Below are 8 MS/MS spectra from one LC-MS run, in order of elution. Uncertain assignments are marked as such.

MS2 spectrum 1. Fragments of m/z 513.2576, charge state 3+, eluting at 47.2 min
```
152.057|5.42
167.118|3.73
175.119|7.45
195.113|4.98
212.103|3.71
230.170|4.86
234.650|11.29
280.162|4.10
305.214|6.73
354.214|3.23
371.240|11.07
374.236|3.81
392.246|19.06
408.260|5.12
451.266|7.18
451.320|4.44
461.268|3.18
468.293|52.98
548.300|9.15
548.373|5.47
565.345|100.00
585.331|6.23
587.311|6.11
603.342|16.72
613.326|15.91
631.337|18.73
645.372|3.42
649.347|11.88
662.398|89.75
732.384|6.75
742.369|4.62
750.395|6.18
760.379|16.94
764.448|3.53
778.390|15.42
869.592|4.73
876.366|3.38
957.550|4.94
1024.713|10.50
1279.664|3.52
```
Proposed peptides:
* (+304.21)-SSS(+79.97)TEPPPPVR - weak
* (+304.21)-SS(+79.97)STEPPPPVR - weak
* (+304.21)-SSST(+79.97)EPPPPVR - very weak
Too few site-determining ions to place the modification firmly.
Species: Mus musculus | Precursor neutral mass: 1536.751 Da
Ions assigned for the first candidate: 167.118 (internal PP-CO), 175.119 (y1+), 195.113 (internal PP), 234.650 (y4++), 305.214 (intact tag), 354.214 (y3-NH3+), 371.240 (y3+), 392.246 (b1+), 451.266 (y4-NH3+), 461.268 (b2-H2O+), 468.293 (y4+), 548.300 (b3-H3PO4+), 565.345 (y5+), 645.372 (y6-NH3+), 649.347 (b4-H3PO4+), 662.398 (y6+), 778.390 (b5-H3PO4+), 876.366 (b5+)

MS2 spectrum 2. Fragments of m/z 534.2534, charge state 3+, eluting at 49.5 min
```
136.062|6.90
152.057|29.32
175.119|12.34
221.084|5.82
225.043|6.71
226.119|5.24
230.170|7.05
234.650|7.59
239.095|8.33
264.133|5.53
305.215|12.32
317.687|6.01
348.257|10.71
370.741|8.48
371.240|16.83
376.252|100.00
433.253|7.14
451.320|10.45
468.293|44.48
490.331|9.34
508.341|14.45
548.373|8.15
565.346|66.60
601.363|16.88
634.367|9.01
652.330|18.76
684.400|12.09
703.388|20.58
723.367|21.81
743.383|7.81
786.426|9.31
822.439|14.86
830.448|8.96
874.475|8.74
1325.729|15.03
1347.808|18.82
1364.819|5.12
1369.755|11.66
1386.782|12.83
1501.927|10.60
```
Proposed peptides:
* (+304.21)-APQTS(+79.97)S(+79.97)PPPVR - weak
* (+304.21)-APQT(+79.97)SS(+79.97)PPPVR - very weak
Too few site-determining ions to place the modification firmly.
Species: Mus musculus | Precursor neutral mass: 1599.738 Da
Ions assigned for the first candidate: 175.119 (y1+), 226.119 (internal PQ), 234.650 (y4++), 305.215 (intact tag), 317.687 (y6-H3PO4++), 348.257 (a1+), 371.240 (y3+), 376.252 (b1+), 468.293 (y4+), 565.346 (y5+), 601.363 (b3+), 634.367 (y6-H3PO4+), 684.400 (b4-H2O+)

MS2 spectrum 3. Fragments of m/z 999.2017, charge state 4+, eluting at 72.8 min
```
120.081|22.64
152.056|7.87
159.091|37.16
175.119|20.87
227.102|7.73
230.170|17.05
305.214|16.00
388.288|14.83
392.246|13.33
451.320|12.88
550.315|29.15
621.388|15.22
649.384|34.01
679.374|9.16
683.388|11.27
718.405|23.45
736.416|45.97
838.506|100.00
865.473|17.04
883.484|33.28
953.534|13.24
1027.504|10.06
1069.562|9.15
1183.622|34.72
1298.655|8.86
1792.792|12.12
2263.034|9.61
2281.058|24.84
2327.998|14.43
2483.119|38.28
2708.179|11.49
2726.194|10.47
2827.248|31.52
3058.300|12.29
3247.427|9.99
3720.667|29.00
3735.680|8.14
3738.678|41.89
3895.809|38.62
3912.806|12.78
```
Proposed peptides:
* (+304.21)-STGVSFWTQDSDENEQERQS(+79.97)DTEDGSSK(+304.21)R - moderate
* (+304.21)-STGVSFWTQDS(+79.97)DENEQERQSDTEDGSSK(+304.21)R - very weak
* (+304.21)-STGVSFWT(+79.97)QDSDENEQERQSDTEDGSSK(+304.21)R - very weak
Too few site-determining ions to place the modification firmly.
Species: Mus musculus | Precursor neutral mass: 3992.778 Da
Ions assigned for the first candidate: 120.081 (immonium F), 159.091 (immonium W), 175.119 (y1+), 305.214 (intact tag), 392.246 (b1+), 550.315 (b3+), 621.388 (a4+), 649.384 (b4+), 718.405 (b5-H2O+), 736.416 (b5+), 838.506 (y5+), 865.473 (b6-H2O+), 883.484 (b6+), 953.534 (y6+), 1069.562 (b7+), 1183.622 (y8+), 2281.058 (y17-H3PO4+), 2483.119 (y19-H3PO4+), 2726.194 (y21-H3PO4+), 2827.248 (y22-H3PO4+), 3058.300 (b24-H3PO4+), 3247.427 (y25-H3PO4+)

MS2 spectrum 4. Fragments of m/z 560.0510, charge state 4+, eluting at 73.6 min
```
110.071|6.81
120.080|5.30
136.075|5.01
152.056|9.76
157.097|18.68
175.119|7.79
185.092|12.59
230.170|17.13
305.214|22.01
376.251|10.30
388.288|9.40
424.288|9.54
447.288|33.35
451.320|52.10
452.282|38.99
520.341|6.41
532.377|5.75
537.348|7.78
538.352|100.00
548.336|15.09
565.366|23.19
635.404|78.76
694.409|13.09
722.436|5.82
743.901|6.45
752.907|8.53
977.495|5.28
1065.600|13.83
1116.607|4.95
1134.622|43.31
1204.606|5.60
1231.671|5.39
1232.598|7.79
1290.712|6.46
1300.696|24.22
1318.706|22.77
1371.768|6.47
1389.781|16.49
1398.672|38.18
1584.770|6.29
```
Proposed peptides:
* (+304.21)-FLEQSRS(+79.97)PSVSPSK(+304.21) - strong
* (+304.21)-FLEQS(+79.97)RSPSVSPSK(+304.21) - very weak
Too few site-determining ions to place the modification firmly.
PTMs: a TMTpro tag on the N-terminus, phosphorylation on S7 and a TMTpro tag on K14 | Monoisotopic mass: 2236.1750 Da | Species: Mus musculus | Precursor neutral mass: 2236.175 Da
Ions assigned for the first candidate: 120.080 (immonium F), 157.097 (internal PS-CO), 185.092 (internal PS), 305.214 (intact tag), 424.288 (a1+), 451.320 (y1+), 452.282 (b1+), 520.341 (y2-H2O+), 538.352 (y2+), 565.366 (b2+), 635.404 (y3+), 694.409 (b3+), 722.436 (y4+), 752.907 (b11-H3PO4++), 1065.600 (b6+), 1134.622 (b7-H3PO4+), 1204.606 (a7+), 1231.671 (b8-H3PO4+), 1232.598 (b7+), 1318.706 (b9-H3PO4+), 1398.672 (b9-H2O+), 1584.770 (b11-H2O+)

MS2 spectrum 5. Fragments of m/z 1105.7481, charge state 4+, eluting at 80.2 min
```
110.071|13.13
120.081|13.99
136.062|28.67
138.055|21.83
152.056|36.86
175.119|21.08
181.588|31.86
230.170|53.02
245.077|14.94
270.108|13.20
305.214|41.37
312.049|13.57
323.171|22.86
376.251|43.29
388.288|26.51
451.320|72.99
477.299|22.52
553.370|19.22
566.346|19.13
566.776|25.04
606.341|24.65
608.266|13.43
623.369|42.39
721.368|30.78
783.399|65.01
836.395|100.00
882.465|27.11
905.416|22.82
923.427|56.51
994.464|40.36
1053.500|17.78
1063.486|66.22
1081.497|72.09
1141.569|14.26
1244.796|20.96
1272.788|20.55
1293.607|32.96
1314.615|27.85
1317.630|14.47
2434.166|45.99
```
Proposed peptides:
* (+304.21)-ATEDDSASPPGATS(+79.97)DAEPGDEERPGLQVDC(+57.02)VVC(+57.02)GDK(+304.21) - weak
* (+304.21)-ATEDDSASPPGAT(+79.97)SDAEPGDEERPGLQVDC(+57.02)VVC(+57.02)GDK(+304.21) - very weak
* (+304.21)-ATEDDSAS(+79.97)PPGATSDAEPGDEERPGLQVDC(+57.02)VVC(+57.02)GDK(+304.21) - very weak
Too few site-determining ions to place the modification firmly.
Species: Mus musculus | Precursor neutral mass: 4418.963 Da
Ions assigned for the first candidate: 245.077 (internal ED), 270.108 (internal PGD), 305.214 (intact tag), 323.171 (internal PPGA), 376.251 (b1+), 451.320 (y1+), 477.299 (b2+), 566.346 (y2+), 606.341 (b3+), 623.369 (y3+), 721.368 (b4+), 783.399 (y4+), 836.395 (b5+), 882.465 (y5+), 905.416 (b6-H2O+), 923.427 (b6+), 994.464 (b7+), 1053.500 (a8+), 1063.486 (b8-H2O+), 1081.497 (b8+), 1141.569 (y7+), 1314.615 (b11-H2O+), 1317.630 (y21++), 2434.166 (y19+)

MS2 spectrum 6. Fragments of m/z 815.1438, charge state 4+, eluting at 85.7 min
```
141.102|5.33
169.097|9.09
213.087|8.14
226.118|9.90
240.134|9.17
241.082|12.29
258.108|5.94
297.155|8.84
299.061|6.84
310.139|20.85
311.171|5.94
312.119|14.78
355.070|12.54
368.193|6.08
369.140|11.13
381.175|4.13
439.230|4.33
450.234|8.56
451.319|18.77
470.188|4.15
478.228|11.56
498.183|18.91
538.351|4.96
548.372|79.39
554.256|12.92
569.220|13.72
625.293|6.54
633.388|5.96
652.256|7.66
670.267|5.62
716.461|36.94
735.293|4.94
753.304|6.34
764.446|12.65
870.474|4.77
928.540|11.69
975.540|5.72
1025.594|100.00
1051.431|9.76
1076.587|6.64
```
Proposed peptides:
* (+42.01)-S(+79.97)EAGEATTGGTTLPQAAADAPAAAPPDPAPK(+304.21) - strong
PTMs: acetylation on the N-terminus, phosphorylation on S1 and a TMTpro tag on K31 | Monoisotopic mass: 3256.5461 Da | Species: Mus musculus | Precursor neutral mass: 3256.546 Da
Ions assigned: 141.102 (internal AP-CO), 169.097 (internal AP), 213.087 (internal PD), 226.118 (internal PQ), 240.134 (internal APA), 241.082 (b2-H3PO4+), 258.108 (internal EAG), 297.155 (internal PQA), 310.139 (internal PPD), 311.171 (internal APAA), 312.119 (b3-H3PO4+), 368.193 (internal PQAA), 369.140 (b4-H3PO4+), 381.175 (internal APPD), 439.230 (internal PQAAA), 451.319 (y1+), 478.228 (internal PPDPA), 498.183 (b5-H3PO4+), 548.372 (y2+), 554.256 (internal PQAAAD), 569.220 (b6-H3PO4+), 670.267 (b7-H3PO4+), 716.461 (y4+), 928.540 (y6+), 1025.594 (y7+)

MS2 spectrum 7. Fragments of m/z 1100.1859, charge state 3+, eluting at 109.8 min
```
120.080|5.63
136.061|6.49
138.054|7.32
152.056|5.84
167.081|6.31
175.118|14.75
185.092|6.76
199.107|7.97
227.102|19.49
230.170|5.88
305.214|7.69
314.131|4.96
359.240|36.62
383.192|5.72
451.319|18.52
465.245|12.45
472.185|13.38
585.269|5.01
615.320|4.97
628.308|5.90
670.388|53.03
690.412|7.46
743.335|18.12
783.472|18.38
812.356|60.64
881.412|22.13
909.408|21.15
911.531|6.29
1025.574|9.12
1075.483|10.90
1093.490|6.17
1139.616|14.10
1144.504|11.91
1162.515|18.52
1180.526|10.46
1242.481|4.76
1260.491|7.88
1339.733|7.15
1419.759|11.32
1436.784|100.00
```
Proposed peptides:
* (+304.21)-C(+57.02)YDS(+79.97)PPSSPEMNIPSLNNQLPVDAIR - strong
PTMs: a TMTpro tag on the N-terminus, carbamidomethylation on C1 and phosphorylation on S4 | Monoisotopic mass: 3297.5372 Da | Species: Mus musculus | Precursor neutral mass: 3297.536 Da
Ions assigned: 167.081 (internal PS-H2O), 175.118 (y1+), 185.092 (internal PS), 199.107 (internal PE-CO), 227.102 (internal PE), 305.214 (intact tag), 359.240 (y3+), 383.192 (internal PVDA), 465.245 (b1+), 472.185 (internal PEMN), 585.269 (internal PEMNI), 628.308 (b2+), 670.388 (y6+), 743.335 (b3+), 783.472 (y7+), 812.356 (b4-H3PO4+), 909.408 (b5-H3PO4+), 911.531 (y8+), 1025.574 (y9+), 1093.490 (b7-H3PO4+), 1139.616 (y10+), 1180.526 (b8-H3PO4+), 1260.491 (b8-H2O+), 1339.733 (y12+), 1419.759 (y13-NH3+), 1436.784 (y13+)

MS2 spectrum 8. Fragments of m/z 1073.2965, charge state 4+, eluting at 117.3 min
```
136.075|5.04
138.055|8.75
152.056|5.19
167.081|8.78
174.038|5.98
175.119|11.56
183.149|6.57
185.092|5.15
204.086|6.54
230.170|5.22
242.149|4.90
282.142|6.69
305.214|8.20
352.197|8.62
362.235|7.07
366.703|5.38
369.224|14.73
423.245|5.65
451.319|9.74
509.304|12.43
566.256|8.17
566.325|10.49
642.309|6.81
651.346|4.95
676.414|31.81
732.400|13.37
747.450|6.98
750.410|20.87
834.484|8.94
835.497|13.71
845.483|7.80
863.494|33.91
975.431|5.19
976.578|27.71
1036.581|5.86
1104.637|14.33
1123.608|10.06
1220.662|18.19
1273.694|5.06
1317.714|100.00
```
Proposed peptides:
* (+304.21)-GFGPSILQNETYGAILSGS(+79.97)PPSSQSIPPSTTSAPPLPPR - weak
* (+304.21)-GFGPSILQNETYGAILSGSPPSS(+79.97)QSIPPSTTSAPPLPPR - very weak
* (+304.21)-GFGPSILQNETYGAILS(+79.97)GSPPSSQSIPPSTTSAPPLPPR - very weak
* (+304.21)-GFGPSILQNETYGAILSGSPPS(+79.97)SQSIPPSTTSAPPLPPR - very weak
Too few site-determining ions to place the modification firmly.
Precursor neutral mass: 4289.157 Da
Ions assigned for the first candidate: 136.075 (immonium Y), 167.081 (internal PS-H2O), 175.119 (y1+), 185.092 (internal PS), 242.149 (internal LQ), 305.214 (intact tag), 352.197 (y3-NH3+), 362.235 (b1+), 369.224 (y3+), 509.304 (b2+), 566.325 (b3+), 676.414 (y6+), 732.400 (b5-H2O+), 747.450 (y7+), 750.410 (b5+), 834.484 (y8+), 835.497 (a6+), 845.483 (b6-H2O+), 863.494 (b6+), 976.578 (b7+), 1036.581 (y10+), 1104.637 (b8+), 1123.608 (y11+), 1220.662 (y12+), 1317.714 (y13+)

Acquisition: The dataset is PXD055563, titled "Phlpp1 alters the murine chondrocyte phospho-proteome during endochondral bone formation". Species: Mus musculus. Conditions of this sample: material: chondrocytes; extract: phosphopeptide enriched (Fe-NTA); fraction: 06. Cleaved with trypsin. MS instrument: Orbitrap Fusion Lumos.